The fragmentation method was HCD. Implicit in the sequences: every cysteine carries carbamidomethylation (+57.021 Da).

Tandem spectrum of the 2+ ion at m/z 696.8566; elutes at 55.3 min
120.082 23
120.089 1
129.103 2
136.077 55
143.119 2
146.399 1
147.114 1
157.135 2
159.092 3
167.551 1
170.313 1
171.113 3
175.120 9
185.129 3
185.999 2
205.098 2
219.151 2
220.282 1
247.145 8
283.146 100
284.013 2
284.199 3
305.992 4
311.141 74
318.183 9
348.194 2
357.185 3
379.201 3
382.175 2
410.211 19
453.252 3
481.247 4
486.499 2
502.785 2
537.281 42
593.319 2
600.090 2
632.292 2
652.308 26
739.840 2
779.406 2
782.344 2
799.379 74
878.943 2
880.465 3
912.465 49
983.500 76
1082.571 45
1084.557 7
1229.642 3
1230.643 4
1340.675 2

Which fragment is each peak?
{"y1": 175.120, "y4": 537.281, "y5": 652.308, "y6": 799.379, "y7": 912.465, "y8": 983.500, "y9": 1082.571, "y10": 1229.642, "b2": 311.141, "b3": 410.211, "b4": 481.247, "a2": 283.146, "a4": 453.252, "internal-VA-CO": 143.119, "internal-AL-CO": 157.135, "internal-VA": 171.113, "internal-AL": 185.129, "internal-FV-CO": 219.151, "internal-FV": 247.145, "internal-VAL": 284.199, "internal-FVA": 318.183, "imm F": 120.082, "imm Y": 136.077, "y10 13C": 1230.643}

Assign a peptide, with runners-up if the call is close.
YFVALFDYQAR (secure, 99%)

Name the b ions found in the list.
b2, b3 and b4.

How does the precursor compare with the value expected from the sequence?
With a calculated m/z of 696.8510, the error comes to +8.1 ppm.

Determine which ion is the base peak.
The signal at m/z 283.146 is annotated a2: the first 2 residues (YF), charge 1+, minus CO.

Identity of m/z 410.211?
For m/z 410.211, the assignment is b3: the first 3 residues (YFV), charge 1+.